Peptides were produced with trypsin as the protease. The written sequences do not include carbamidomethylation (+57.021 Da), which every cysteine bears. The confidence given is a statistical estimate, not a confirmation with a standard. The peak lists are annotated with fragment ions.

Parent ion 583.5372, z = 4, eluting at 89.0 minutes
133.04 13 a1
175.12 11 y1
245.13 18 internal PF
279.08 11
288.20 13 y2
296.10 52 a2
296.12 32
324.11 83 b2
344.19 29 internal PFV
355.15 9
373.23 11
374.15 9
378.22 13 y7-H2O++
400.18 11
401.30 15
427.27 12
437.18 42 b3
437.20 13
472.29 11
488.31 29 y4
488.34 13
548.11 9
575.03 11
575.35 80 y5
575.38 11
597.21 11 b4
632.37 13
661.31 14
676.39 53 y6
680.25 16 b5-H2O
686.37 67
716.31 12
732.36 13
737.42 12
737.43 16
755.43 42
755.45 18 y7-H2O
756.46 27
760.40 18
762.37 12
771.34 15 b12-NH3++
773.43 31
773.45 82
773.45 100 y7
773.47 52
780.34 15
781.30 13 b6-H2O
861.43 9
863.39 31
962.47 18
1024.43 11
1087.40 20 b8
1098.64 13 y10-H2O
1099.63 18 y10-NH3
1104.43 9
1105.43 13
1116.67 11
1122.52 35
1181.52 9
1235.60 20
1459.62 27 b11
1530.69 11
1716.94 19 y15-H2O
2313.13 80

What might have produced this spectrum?
CYLCTTCQKPFVPTSSLIR
ID confidence: 0.99

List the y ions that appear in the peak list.
y1, y2, y4, y5, y6 and y7.

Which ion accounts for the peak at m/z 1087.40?
m/z 1087.40 is identified as b8, representing the first 8 residues (CYLCTTCQ), charge 1+.